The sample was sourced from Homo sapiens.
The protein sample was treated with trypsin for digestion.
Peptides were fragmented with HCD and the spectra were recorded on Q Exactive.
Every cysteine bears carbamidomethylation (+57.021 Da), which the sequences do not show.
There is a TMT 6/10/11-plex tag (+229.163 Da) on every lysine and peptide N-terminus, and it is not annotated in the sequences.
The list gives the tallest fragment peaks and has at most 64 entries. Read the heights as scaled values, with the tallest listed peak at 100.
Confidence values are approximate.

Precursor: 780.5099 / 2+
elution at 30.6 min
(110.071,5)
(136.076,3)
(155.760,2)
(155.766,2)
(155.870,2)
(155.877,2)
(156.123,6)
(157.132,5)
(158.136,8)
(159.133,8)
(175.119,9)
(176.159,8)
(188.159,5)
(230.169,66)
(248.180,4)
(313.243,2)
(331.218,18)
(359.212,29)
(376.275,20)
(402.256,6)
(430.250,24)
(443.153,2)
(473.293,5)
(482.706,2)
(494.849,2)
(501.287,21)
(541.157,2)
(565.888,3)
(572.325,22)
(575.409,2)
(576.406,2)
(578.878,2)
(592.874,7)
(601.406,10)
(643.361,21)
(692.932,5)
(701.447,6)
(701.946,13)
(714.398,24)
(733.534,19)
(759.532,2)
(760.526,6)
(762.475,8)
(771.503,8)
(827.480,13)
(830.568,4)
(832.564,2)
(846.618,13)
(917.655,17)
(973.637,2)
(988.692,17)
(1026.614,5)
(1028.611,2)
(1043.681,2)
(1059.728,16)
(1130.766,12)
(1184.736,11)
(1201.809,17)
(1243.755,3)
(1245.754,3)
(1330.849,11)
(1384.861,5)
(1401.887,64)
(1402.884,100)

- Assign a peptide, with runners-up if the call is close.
  EAAAAALKK
P(correct): 99%

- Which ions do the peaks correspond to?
  376.275  y1+
733.534  y2+
846.618  y3+
917.655  y4+
988.692  y5+
494.849  y5++
1059.728  y6+
1130.766  y7+
565.888  y7++
1201.809  y8+
601.406  y8++
359.212  b1+
430.250  b2+
501.287  b3+
572.325  b4+
643.361  b5+
714.398  b6+
827.480  b7+
1184.736  b8+
592.874  b8++
331.218  a1+
402.256  a2+
473.293  a3+
771.503  p-H2O++
230.169  intact tag

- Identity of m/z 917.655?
  The peak at m/z 917.655 comes from y4+, that is, the last 4 residues (ALKK), charge 1+.

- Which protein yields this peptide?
  NAD(P)H dehydrogenase [quinone] 1 (NQO1, P15559), residues 24 to 32.

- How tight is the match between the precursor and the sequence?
  From the calculated m/z, 780.5080, an error of +2.4 ppm follows.

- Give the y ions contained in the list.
  y1, y2, y3, y4, y5, y6, y7 and y8.